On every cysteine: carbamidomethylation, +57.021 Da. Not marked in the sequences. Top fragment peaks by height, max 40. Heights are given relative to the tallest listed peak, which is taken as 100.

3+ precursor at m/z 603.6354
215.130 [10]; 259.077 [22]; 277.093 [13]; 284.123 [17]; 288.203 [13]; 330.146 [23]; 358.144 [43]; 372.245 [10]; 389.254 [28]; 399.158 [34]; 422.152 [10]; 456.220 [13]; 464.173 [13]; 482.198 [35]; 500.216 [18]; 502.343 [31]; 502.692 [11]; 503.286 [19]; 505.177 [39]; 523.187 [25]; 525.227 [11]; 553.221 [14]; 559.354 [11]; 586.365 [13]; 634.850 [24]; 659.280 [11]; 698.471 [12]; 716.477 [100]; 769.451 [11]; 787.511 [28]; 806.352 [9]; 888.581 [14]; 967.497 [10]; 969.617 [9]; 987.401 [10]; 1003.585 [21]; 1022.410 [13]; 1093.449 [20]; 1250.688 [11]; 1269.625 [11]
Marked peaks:
288.203 → y2
389.254 → y3
502.343 → y4
716.477 → y6
787.511 → y7
1003.585 → y9
277.093 → b2
523.187 → b4
1022.410 → b9
1093.449 → b10
586.365 → y5-NH3
698.471 → y6-H2O
634.850 → y12-H2O 2+
259.077 → b2-H2O
358.144 → b3-H2O
505.177 → b4-H2O
Candidates, best first:
* EM[Oxidation]VM[Oxidation]PGEDTALTLTLR 90%
Modifications: oxidation on M2 and oxidation on M4
Formula: C75H129N19O28S2
Theoretical neutral mass: 1807.8696 Da
Error: +8.2 ppm
Backbone bonds with an ion: 8 of 15
Protein: Elongation factor Tu (LOC108704215, A0A8J1LYE7)
Protein positions: 396-411
Taxon: Xenopus laevis
Measured neutral mass: 1807.884 Da

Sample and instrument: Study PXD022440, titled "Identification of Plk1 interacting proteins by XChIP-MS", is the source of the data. Biological source: Xenopus laevis. Formaldehyde cross-linked nuclei, sonication, immunoprecipitation with anti-Plk1 or pre-immune serum on protein A Sepharose, short SDS-PAGE, in-gel trypsin digestion; nanoRSLC C18 75 cm, 180 min gradient, TripleTOF 4600, DDA top 20 CID. The sample: material: chromatin immunoprecipitate from sperm nuclei replicated in egg extract; extract: formaldehyde cross-linked chromatin immunoprecipitation, in-gel tryptic digest. Proteins were digested with trypsin. Measured on TripleTOF 4600.